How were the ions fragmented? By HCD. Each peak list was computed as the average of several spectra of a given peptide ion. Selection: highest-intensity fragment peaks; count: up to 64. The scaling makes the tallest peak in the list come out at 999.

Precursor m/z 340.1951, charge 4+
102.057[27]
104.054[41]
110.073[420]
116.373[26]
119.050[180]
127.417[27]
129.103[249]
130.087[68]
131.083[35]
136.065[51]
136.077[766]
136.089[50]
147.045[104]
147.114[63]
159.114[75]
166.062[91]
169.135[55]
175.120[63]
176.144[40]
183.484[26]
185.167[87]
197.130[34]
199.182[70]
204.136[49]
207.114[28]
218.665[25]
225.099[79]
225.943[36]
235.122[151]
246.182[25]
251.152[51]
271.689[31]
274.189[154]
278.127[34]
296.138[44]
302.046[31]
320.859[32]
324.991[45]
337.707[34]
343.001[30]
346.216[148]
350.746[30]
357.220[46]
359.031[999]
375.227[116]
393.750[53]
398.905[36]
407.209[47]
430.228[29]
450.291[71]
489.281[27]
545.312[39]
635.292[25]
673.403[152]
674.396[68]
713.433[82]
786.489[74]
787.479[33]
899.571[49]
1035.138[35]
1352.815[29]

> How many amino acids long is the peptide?
It contains 12 residues.

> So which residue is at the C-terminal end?
Lysine (K)

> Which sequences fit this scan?
YASHLIALREGK (high, 99%)

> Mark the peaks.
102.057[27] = Imm-E
104.054[41] = ?
110.073[420] = Imm-H
116.373[26] = ?
119.050[180] = ?
127.417[27] = ?
129.103[249] = y1-H2O
130.087[68] = y1-NH3
131.083[35] = ?
136.065[51] = ?
136.077[766] = Imm-Y
136.089[50] = ?
147.045[104] = ?
147.114[63] = y1
159.114[75] = ?
166.062[91] = ?
169.135[55] = ?
175.120[63] = ?
176.144[40] = ?
183.484[26] = ?
185.167[87] = ?
197.130[34] = ?
199.182[70] = ?
204.136[49] = y2
207.114[28] = a2
218.665[25] = ?
225.099[79] = ?
225.943[36] = ?
235.122[151] = ?
246.182[25] = ?
251.152[51] = ?
271.689[31] = ?
274.189[154] = ?
278.127[34] = internal-ASH-H2O
296.138[44] = internal-ASH
302.046[31] = ?
320.859[32] = ?
324.991[45] = ?
337.707[34] = ?
343.001[30] = ?
346.216[148] = y9+++
350.746[30] = ?
357.220[46] = ?
359.031[999] = ?
375.227[116] = y10+++
393.750[53] = y7++
398.905[36] = y11+++
407.209[47] = ?
430.228[29] = ?
450.291[71] = y8++
489.281[27] = y4
545.312[39] = ?
635.292[25] = ?
673.403[152] = y6
674.396[68] = y6 isotope
713.433[82] = ?
786.489[74] = y7
787.479[33] = y7 isotope
899.571[49] = y8
1035.138[35] = ?
1352.815[29] = ?

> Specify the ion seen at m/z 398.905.
mz=398.905; ion=y11+++; description=the last 11 residues (ASHLIALREGK), charge 3+

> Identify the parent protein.
Ferric enterobactin transport ATP-binding protein FepC (fepC, P23878), residues 210 to 221.

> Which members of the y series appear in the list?
y1, y2, y4, y6, y7, y8, y9, y10 and y11.